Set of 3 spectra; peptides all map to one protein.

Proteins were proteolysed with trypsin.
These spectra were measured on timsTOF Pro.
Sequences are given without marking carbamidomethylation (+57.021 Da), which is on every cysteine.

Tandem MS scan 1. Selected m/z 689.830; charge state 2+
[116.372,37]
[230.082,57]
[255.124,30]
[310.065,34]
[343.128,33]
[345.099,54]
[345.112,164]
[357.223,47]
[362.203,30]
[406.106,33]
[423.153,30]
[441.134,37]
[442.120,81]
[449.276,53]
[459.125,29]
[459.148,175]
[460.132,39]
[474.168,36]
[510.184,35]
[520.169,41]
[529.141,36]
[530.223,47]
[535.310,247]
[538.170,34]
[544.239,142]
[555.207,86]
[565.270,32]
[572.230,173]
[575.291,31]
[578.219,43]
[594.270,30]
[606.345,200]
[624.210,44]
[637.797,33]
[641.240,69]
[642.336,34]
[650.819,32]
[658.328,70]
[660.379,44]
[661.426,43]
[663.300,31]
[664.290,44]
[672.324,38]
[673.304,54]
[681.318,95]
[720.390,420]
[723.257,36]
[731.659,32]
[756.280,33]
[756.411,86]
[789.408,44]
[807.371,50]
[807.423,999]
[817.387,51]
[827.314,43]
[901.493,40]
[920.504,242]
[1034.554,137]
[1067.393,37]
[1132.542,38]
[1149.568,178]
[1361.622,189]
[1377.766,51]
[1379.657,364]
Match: NDDNLSNASTSIK (firm)
Ions assigned:
[116.372,37] (unknown)
[230.082,57] (unknown)
[255.124,30] (unknown)
[310.065,34] (unknown)
[343.128,33] (unknown)
[345.099,54] (unknown)
[345.112,164] (unknown)
[357.223,47] (unknown)
[362.203,30] (unknown)
[406.106,33] (unknown)
[423.153,30] (unknown)
[441.134,37] (b4-H2O)
[442.120,81] (b4-NH3)
[449.276,53] (unknown)
[459.125,29] (unknown)
[459.148,175] (b4)
[460.132,39] (unknown)
[474.168,36] (unknown)
[510.184,35] (unknown)
[520.169,41] (unknown)
[529.141,36] (unknown)
[530.223,47] (unknown)
[535.310,247] (y5)
[538.170,34] (unknown)
[544.239,142] (a5)
[555.207,86] (b5-NH3)
[565.270,32] (unknown)
[572.230,173] (b5)
[575.291,31] (y11++)
[578.219,43] (unknown)
[594.270,30] (unknown)
[606.345,200] (y6)
[624.210,44] (unknown)
[637.797,33] (unknown)
[641.240,69] (unknown)
[642.336,34] (unknown)
[650.819,32] (unknown)
[658.328,70] (unknown)
[660.379,44] (unknown)
[661.426,43] (unknown)
[663.300,31] (unknown)
[664.290,44] (unknown)
[672.324,38] (unknown)
[673.304,54] (unknown)
[681.318,95] (precursor-NH3++)
[720.390,420] (y7)
[723.257,36] (unknown)
[731.659,32] (unknown)
[756.280,33] (b7-NH3)
[756.411,86] (unknown)
[789.408,44] (y8-H2O)
[807.371,50] (unknown)
[807.423,999] (y8)
[817.387,51] (unknown)
[827.314,43] (b8-NH3)
[901.493,40] (unknown)
[920.504,242] (y9)
[1034.554,137] (y10)
[1067.393,37] (unknown)
[1132.542,38] (y11-NH3)
[1149.568,178] (y11)
[1361.622,189] (unknown)
[1377.766,51] (unknown)
[1379.657,364] (unknown)

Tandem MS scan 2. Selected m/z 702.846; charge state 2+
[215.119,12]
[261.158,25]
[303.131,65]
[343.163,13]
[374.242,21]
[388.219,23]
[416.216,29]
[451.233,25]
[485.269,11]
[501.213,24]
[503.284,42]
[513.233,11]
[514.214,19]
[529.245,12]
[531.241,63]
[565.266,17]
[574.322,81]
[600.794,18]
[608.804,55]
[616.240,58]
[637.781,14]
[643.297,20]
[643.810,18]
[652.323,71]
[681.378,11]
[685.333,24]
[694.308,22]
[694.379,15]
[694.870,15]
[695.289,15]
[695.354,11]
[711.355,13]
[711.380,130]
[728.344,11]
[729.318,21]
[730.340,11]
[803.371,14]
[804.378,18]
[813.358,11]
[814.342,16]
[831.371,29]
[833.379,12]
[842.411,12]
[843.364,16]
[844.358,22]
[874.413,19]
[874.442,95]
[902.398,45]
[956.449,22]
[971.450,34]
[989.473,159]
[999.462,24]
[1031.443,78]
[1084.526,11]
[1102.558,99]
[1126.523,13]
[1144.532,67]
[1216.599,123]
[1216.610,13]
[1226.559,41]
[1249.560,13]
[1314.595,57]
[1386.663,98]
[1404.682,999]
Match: TSNIDYHAEINK (firm)
Ions assigned:
[215.119,12] (unknown)
[261.158,25] (y2)
[303.131,65] (b3)
[343.163,13] (int. NID)
[374.242,21] (y3)
[388.219,23] (a4)
[416.216,29] (b4)
[451.233,25] (int. HAEI)
[485.269,11] (y4-H2O)
[501.213,24] (int. YHAE)
[503.284,42] (y4)
[513.233,11] (b5-H2O)
[514.214,19] (b5-NH3)
[529.245,12] (int. IDYH)
[531.241,63] (b5)
[565.266,17] (unknown)
[574.322,81] (y5)
[600.794,18] (unknown)
[608.804,55] (y10++)
[616.240,58] (unknown)
[637.781,14] (unknown)
[643.297,20] (unknown)
[643.810,18] (y11-NH3++)
[652.323,71] (y11++)
[681.378,11] (unknown)
[685.333,24] (unknown)
[694.308,22] (b6)
[694.379,15] (unknown)
[694.870,15] (unknown)
[695.289,15] (unknown)
[695.354,11] (unknown)
[711.355,13] (unknown)
[711.380,130] (y6)
[728.344,11] (unknown)
[729.318,21] (unknown)
[730.340,11] (unknown)
[803.371,14] (a7)
[804.378,18] (unknown)
[813.358,11] (b7-H2O)
[814.342,16] (b7-NH3)
[831.371,29] (b7)
[833.379,12] (unknown)
[842.411,12] (unknown)
[843.364,16] (unknown)
[844.358,22] (unknown)
[874.413,19] (a8)
[874.442,95] (y7)
[902.398,45] (b8)
[956.449,22] (unknown)
[971.450,34] (unknown)
[989.473,159] (y8)
[999.462,24] (unknown)
[1031.443,78] (b9)
[1084.526,11] (unknown)
[1102.558,99] (y9)
[1126.523,13] (b10-H2O)
[1144.532,67] (b10)
[1216.599,123] (y10)
[1216.610,13] (unknown)
[1226.559,41] (unknown)
[1249.560,13] (unknown)
[1314.595,57] (unknown)
[1386.663,98] (unknown)
[1404.682,999] (precursor)

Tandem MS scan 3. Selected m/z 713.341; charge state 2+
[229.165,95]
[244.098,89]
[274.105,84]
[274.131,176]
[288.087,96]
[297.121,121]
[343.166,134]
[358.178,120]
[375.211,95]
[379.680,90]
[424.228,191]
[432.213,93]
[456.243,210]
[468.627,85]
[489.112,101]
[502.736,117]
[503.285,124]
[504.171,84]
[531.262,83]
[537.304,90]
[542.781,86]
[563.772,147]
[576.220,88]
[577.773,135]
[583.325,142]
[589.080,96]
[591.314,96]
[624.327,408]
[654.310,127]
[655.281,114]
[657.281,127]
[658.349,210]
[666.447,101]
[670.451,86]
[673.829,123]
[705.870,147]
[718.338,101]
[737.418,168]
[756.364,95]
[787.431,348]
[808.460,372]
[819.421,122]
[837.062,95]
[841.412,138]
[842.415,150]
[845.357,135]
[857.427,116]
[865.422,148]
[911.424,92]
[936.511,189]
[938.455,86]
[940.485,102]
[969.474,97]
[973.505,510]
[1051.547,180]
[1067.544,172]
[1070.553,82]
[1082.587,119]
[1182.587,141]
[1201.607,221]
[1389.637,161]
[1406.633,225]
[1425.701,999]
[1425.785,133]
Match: NEMDQALSIYNK (firm)
Ions assigned:
[229.165,95] (unknown)
[244.098,89] (b2)
[274.105,84] (unknown)
[274.131,176] (unknown)
[288.087,96] (unknown)
[297.121,121] (unknown)
[343.166,134] (unknown)
[358.178,120] (unknown)
[375.211,95] (unknown)
[379.680,90] (unknown)
[424.228,191] (unknown)
[432.213,93] (unknown)
[456.243,210] (unknown)
[468.627,85] (unknown)
[489.112,101] (unknown)
[502.736,117] (unknown)
[503.285,124] (unknown)
[504.171,84] (unknown)
[531.262,83] (unknown)
[537.304,90] (y4)
[542.781,86] (unknown)
[563.772,147] (unknown)
[576.220,88] (unknown)
[577.773,135] (unknown)
[583.325,142] (unknown)
[589.080,96] (unknown)
[591.314,96] (unknown)
[624.327,408] (y5)
[654.310,127] (unknown)
[655.281,114] (unknown)
[657.281,127] (unknown)
[658.349,210] (unknown)
[666.447,101] (unknown)
[670.451,86] (unknown)
[673.829,123] (unknown)
[705.870,147] (unknown)
[718.338,101] (unknown)
[737.418,168] (y6)
[756.364,95] (unknown)
[787.431,348] (unknown)
[808.460,372] (y7)
[819.421,122] (unknown)
[837.062,95] (unknown)
[841.412,138] (unknown)
[842.415,150] (unknown)
[845.357,135] (unknown)
[857.427,116] (unknown)
[865.422,148] (unknown)
[911.424,92] (unknown)
[936.511,189] (y8)
[938.455,86] (unknown)
[940.485,102] (unknown)
[969.474,97] (unknown)
[973.505,510] (unknown)
[1051.547,180] (y9)
[1067.544,172] (unknown)
[1070.553,82] (unknown)
[1082.587,119] (unknown)
[1182.587,141] (y10)
[1201.607,221] (unknown)
[1389.637,161] (unknown)
[1406.633,225] (unknown)
[1425.701,999] (unknown)
[1425.785,133] (unknown)

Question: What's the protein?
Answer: Rhoptry neck protein 3, putative (PBANKA_1464900, A0A509AVW7).